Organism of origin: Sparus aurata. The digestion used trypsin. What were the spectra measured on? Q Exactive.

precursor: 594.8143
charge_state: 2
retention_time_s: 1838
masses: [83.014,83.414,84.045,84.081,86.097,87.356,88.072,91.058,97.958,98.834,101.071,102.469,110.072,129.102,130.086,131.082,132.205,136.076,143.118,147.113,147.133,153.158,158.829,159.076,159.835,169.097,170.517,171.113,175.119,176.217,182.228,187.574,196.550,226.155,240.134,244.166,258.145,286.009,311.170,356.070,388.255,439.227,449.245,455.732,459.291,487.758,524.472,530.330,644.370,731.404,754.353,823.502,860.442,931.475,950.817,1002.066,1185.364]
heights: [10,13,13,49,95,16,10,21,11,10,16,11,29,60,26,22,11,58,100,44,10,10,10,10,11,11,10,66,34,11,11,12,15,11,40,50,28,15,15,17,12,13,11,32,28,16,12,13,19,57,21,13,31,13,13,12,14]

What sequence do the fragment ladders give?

The precursor's neutral mass is 1187.614 Da, given m/z 594.8143 and charge 2+.

y series, reading in from the C-terminus, initial value water plus a proton (19.018):
y1 147.113: +128.095 = K
y? 388.255: +241.142 = a gap that could be L/I + Q
y? 459.291: +71.036 = A
y? 530.330: +71.039 = A
y? 644.370: +114.040 = N
y? 731.404: +87.034 = S
y? 860.442: +129.038 = E
y? 931.475: +71.033 = A
The last y ion falls 257.15 short of MH+, which corresponds to a gap that could be E + K, or R + T

b ions, from the N-terminus, starting at a proton (1.007):
b2 171.113: +170.106 = a gap that could be A + V, or G + L/I
b3 258.145: +87.032 = S

So far the sequence reads [gap 170.106]SAESNAA[gap 241.142]K, with masses in place of the unread parts.

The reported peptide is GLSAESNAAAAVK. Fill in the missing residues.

The gap of 170.106 is GL, calculated 170.106.
The gap of 241.142 is AAV, calculated 241.143.
Peptide mass: 1187.615 Da (calculated).

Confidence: firm
Matched peaks: [(147.113, "y1 +K"), (388.255, "y4 +AAV"), (459.291, "y5 +A"), (530.330, "y6 +A"), (644.370, "y7 +N"), (731.404, "y8 +S"), (860.442, "y9 +E"), (931.475, "y10 +A"), (171.113, "b2 +GL"), (258.145, "b3 +S"), (129.102, "y1-H2O"), (130.086, "y1-NH3"), (240.134, "b3-H2O"), (311.170, "b4-H2O"), (143.118, "a2"), (131.082, "int(SA-CO)"), (159.076, "int(SA)"), (84.045, "E-H2O immonium"), (84.081, "K-NH3 immonium"), (86.097, "L/I immonium")]